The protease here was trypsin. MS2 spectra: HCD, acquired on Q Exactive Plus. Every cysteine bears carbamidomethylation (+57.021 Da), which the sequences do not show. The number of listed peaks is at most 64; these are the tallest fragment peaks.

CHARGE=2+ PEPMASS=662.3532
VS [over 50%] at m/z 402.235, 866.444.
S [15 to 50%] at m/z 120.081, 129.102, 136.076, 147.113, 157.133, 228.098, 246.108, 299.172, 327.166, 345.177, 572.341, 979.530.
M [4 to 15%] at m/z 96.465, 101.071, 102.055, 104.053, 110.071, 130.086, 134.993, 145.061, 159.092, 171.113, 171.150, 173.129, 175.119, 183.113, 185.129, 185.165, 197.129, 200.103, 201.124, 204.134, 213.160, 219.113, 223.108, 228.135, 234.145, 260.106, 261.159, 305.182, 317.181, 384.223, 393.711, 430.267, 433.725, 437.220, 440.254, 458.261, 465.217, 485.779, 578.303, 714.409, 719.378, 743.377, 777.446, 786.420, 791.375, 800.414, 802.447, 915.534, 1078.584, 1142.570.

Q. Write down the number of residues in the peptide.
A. The peptide is 13 residues long.

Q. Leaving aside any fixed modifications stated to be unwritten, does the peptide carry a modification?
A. Yes, namely oxidation on M7.

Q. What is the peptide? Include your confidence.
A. SGTVIFM(+15.99)GIPTGK
How sure: confident, 99%

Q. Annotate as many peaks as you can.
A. immonium M at 104.053; immonium F at 120.081; y1-H2O+ at 129.102; y1-NH3+ at 130.086; b2+ at 145.061; y1+ at 147.113; int GI at 171.113; int TV-CO at 173.129; int TV-H2O at 183.113; int VI-CO at 185.165; int TV at 201.124; y2+ at 204.134; int VI at 213.160; b3-H2O+ at 228.098; b3+ at 246.108; int IF at 261.159; y3+ at 305.182; a4+ at 317.181; b4-H2O+ at 327.166; b4+ at 345.177; y4-H2O+ at 384.223; y4+ at 402.235; a5+ at 430.267; y8++ at 433.725; b5-H2O+ at 440.254; b5+ at 458.261; int IFM(+15.99)G at 465.217; y6+ at 572.341; y7+ at 719.378; b8-H2O+ at 791.375; y8-CH4SO+ at 802.447; y8+ at 866.444; y9-CH4SO+ at 915.534; y9+ at 979.530